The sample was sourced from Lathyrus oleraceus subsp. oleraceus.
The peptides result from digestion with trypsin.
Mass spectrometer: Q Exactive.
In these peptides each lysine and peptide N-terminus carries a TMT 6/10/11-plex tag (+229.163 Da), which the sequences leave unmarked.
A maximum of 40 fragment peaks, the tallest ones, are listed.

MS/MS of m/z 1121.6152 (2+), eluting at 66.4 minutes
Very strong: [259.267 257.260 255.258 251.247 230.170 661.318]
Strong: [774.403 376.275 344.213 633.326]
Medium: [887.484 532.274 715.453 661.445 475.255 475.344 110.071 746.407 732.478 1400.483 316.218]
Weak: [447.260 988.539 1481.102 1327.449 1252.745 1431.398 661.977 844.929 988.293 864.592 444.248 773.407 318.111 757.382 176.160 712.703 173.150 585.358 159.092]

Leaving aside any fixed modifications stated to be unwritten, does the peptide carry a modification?
No.

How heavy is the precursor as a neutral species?
Neutral mass = 2 × (m/z − 1.00728) = 2241.216 Da.

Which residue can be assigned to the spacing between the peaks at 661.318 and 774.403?
With a residue mass of 113.084, leucine or isoleucine (L/I) matches the gap of 113.085.

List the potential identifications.
NMGEILTSGGASYASVVK - confident

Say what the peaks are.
[(376.275, "y1"), (475.344, "y2"), (661.445, "y4"), (732.478, "y5"), (344.213, "b1"), (475.255, "b2"), (532.274, "b3"), (661.318, "b4"), (774.403, "b5"), (887.484, "b6"), (988.539, "b7"), (715.453, "y5-NH3"), (757.382, "b5-NH3"), (316.218, "a1"), (447.260, "a2"), (633.326, "a4"), (746.407, "a5"), (318.111, "int(MGE)"), (230.170, "whole tag")]